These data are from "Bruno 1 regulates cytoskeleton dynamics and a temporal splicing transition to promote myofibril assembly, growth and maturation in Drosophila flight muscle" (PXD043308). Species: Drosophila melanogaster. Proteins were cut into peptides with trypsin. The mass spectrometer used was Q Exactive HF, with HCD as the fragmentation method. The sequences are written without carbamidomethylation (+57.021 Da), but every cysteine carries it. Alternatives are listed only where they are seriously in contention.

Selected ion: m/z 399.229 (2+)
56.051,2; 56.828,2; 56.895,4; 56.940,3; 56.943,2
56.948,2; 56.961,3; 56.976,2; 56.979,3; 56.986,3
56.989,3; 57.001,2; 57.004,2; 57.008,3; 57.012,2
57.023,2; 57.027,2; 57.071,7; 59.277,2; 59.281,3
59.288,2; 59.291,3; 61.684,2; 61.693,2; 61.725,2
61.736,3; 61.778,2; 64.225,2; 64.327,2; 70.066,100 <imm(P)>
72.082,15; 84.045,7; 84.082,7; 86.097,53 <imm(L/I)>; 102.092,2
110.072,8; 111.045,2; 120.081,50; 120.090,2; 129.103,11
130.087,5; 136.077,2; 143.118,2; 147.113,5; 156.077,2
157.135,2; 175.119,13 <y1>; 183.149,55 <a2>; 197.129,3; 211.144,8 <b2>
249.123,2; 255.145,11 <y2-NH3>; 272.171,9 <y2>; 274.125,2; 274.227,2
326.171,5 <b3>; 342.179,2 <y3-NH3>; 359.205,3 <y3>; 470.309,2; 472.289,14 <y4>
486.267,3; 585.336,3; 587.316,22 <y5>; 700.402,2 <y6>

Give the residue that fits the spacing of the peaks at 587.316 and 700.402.
It works out to 113.086, which fits leucine or isoleucine (L/I) (residue mass 113.084).

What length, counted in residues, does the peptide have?
Number of residues: 7.

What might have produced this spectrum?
{"PIDLSPR": "99%"}